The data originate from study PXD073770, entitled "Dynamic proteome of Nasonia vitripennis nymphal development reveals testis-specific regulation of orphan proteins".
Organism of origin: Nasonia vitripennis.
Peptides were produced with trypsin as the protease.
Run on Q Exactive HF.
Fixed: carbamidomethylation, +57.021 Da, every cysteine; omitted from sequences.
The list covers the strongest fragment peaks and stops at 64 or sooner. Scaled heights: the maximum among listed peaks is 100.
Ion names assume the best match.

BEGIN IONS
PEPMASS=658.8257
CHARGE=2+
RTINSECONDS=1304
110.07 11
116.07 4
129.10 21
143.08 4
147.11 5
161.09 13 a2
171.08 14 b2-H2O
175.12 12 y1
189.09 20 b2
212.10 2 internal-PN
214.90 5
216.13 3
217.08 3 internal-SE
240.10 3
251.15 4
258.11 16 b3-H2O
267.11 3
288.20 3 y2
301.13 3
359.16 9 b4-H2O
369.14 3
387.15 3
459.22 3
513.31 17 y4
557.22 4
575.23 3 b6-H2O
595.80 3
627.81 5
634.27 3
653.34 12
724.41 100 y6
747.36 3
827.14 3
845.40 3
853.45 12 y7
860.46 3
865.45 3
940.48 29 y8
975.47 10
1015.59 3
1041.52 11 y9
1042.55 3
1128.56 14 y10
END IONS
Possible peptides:
* STSTSEPNPQIR (99%)
Modified residues: none | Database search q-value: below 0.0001 | Protein's organism: Nasonia vitripennis | Measured neutral mass: 1315.637 Da | Order not fixed by the main ion series: S1-T2, P7-N8, P9-Q10